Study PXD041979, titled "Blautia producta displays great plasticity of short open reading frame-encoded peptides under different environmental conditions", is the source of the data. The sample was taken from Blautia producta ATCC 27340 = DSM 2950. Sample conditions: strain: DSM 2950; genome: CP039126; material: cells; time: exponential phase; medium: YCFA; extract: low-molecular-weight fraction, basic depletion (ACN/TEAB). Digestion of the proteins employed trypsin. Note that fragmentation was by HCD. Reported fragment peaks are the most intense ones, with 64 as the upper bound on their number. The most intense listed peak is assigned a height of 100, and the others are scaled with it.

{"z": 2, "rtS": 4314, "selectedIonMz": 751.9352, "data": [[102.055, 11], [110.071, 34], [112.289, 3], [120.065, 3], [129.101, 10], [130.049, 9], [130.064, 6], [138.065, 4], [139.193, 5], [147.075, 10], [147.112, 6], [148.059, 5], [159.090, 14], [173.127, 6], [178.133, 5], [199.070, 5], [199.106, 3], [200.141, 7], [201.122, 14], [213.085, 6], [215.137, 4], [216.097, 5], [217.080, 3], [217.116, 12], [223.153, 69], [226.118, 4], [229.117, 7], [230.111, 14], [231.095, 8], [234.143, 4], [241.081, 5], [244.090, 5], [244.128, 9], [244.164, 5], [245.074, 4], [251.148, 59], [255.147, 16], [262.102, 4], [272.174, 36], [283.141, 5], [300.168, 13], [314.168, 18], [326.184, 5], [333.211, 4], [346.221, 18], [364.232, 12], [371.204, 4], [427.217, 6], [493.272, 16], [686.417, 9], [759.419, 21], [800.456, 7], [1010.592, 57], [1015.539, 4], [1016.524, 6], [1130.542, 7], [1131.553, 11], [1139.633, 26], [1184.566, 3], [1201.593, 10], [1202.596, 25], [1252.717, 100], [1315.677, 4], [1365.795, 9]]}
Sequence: HIIEPINPSITLR
Confidence: near certain, 99%
Mods: none | Formula: C68H115N19O19 | Calculated monoisotopic mass: 1501.8617 Da | Precursor error: -3.9 ppm | Cleavages seen: 6 of 12 | Protein: YjcQ protein (GXM18_17965, A0ABX6JAQ3) | Location: 68-80 | Species: Blautia producta | Order not fixed by the main ion series: P5-I6, P8-R13
Peak identities: y6 686.417 | y7 800.456 | y9 1010.592 | y10 1139.633 | y11 1252.717 | y12 1365.795 | b2 251.148 | b3 364.232 | b4 493.272 | b3-18 346.221 | a2 223.153 | internal-SI-28 173.127 | internal-SI 201.122 | internal-IT 215.137 | Imm-E 102.055 | Imm-H 110.071